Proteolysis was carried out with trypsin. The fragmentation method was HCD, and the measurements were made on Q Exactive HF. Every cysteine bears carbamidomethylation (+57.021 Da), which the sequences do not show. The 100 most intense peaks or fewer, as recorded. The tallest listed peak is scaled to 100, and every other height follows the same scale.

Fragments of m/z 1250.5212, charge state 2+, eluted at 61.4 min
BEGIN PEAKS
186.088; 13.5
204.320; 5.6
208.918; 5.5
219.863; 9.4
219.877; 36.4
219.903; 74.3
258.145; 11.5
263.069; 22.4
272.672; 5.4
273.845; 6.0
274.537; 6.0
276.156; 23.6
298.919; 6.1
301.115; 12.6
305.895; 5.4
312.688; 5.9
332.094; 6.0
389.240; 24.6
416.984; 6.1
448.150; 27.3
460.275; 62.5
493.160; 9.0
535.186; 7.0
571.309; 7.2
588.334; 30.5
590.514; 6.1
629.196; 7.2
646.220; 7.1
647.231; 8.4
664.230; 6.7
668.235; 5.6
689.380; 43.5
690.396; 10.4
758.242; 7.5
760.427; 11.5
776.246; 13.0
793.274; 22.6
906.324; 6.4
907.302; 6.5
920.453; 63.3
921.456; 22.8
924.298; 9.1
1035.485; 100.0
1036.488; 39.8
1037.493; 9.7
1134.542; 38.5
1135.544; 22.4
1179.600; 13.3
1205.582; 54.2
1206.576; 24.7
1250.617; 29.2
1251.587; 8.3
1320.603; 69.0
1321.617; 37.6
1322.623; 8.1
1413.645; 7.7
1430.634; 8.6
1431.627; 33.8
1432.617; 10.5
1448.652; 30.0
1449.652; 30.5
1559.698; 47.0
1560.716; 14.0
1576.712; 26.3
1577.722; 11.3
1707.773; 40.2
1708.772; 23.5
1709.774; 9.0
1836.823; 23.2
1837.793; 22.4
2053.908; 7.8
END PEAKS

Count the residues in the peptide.
Number of residues: 22.

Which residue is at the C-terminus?
Lysine (K).

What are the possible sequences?
1. NADM(ox)SEEMQQDAVDCATQALEK, 99%

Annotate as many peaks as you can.
mz,ion
186.088,b2
258.145,y2-18
263.069,DM(ox) internal
276.156,y2
301.115,b3
389.240,y3
448.150,b4
460.275,y4
493.160,M(ox)SEE internal
535.186,b5
571.309,y5-17
588.334,y5
646.220,b6-18
664.230,b6
689.380,y6
760.427,y7
776.246,b7-17
793.274,b7
920.453,y8
921.456,y8 M+1
924.298,b8
1035.485,y9
1036.488,y9 M+1
1037.493,y9 M+2
1134.542,y10
1135.544,y10 M+1
1205.582,y11
1206.576,y11 M+1
1320.603,y12
1321.617,y12 M+1
1322.623,y12 M+2
1430.634,y13-18
1431.627,y13-17
1448.652,y13
1449.652,y13 M+1
1559.698,y14-17
1576.712,y14
1577.722,y14 M+1
1707.773,y15
1708.772,y15 M+1
1709.774,y15 M+2
1836.823,y16

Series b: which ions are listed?
b2, b3, b4, b5, b6, b7 and b8.

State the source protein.
Dynein light chain 1, cytoplasmic (ctp, Q24117), residues 10 to 31; it is shared, with other genes numbering 1.